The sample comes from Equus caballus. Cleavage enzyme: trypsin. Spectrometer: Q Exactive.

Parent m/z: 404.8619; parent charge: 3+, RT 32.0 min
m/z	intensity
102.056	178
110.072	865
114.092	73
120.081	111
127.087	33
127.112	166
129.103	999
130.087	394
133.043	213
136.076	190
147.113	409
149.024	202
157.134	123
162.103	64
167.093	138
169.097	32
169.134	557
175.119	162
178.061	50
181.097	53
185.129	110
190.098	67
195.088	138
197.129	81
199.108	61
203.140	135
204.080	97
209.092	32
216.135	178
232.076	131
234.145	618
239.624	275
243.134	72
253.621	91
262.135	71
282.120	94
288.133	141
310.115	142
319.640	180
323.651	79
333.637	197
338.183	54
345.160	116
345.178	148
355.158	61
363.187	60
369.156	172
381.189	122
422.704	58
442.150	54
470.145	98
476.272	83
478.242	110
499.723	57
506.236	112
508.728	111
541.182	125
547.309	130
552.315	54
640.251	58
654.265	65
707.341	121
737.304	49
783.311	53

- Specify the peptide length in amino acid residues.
  The peptide is 11 residues long.

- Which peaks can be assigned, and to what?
  147.113 [y1 +K]; 234.145 [y2 +S]; 363.187 [y3 +E]; 476.272 [y4 +L]; 547.309 [y5 +A]; 707.341 [y6 +C[Carbamidomethyl]]; 422.704 [y7++ +H]; 508.728 [y9++ +DG]; 197.129 [b2 +PV]; 506.236 [b5 +DGH]; 253.621 [b5++]; 333.637 [b6++ +C[Carbamidomethyl]]; 737.304 [b7 +A]; 369.156 [b7++]; 129.103 [y1-H2O]; 130.087 [y1-NH3]; 216.135 [y2-H2O]; 345.178 [y3-H2O]; 499.723 [y9-H2O++]; 169.134 [a2]; 478.242 [a5]; 157.134 [int AL-CO]; 167.093 [int GH-CO]; 185.129 [int AL]; 195.088 [int GH]; 204.080 [int C[Carbamidomethyl]A-CO]; 232.076 [int C[Carbamidomethyl]A]; 243.134 [int LE]; 310.115 [int DGH]; 345.160 [int C[Carbamidomethyl]AL]; 470.145 [int DGHC[Carbamidomethyl]]; 102.056 [E immonium]; 110.072 [H immonium]; 133.043 [C(cam) immonium]

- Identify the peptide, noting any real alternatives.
  1. PVDGHC[Carbamidomethyl]ALESK (confident)

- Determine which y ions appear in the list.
  y1, y2, y3, y4, y5, y6, y7 and y9.